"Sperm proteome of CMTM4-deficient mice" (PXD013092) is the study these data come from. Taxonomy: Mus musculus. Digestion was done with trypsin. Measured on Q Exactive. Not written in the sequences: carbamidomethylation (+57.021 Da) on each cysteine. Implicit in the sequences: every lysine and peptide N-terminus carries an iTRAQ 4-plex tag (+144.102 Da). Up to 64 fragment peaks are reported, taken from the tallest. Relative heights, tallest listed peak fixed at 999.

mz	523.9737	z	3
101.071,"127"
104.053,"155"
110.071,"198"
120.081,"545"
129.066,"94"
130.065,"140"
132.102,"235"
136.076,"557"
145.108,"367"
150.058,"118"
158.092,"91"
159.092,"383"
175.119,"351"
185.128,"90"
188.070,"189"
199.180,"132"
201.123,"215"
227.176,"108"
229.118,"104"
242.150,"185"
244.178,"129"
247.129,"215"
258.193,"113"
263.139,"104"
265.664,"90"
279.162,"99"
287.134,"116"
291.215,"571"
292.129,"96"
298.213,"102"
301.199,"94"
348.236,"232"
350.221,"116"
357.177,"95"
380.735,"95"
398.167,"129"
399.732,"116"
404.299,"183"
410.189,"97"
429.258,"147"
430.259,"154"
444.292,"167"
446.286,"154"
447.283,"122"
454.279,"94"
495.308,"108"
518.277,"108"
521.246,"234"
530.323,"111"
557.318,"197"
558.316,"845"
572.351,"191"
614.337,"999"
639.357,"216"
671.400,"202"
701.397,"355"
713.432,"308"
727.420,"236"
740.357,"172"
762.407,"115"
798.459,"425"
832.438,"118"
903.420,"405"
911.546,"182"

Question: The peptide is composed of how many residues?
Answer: The peptide has 15 residues.

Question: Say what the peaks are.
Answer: 258.193 b1, 429.258 b4, 557.318 b5, 614.337 b6, 727.420 b7, 798.459 b8, 911.546 b9, 287.134 y3-H2O, 101.071 Q immonium, 145.108 cleaved tag

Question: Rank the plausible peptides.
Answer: IGGGQGIALIIQNTA (very strong)

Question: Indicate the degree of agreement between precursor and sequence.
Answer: That is an error of -1.0 ppm, since the calculated m/z is 523.9742.

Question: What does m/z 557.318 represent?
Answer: The m/z 557.318 peak is b5, meaning the first 5 residues (IGGGQ), charge 1+.

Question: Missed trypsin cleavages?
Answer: It has none.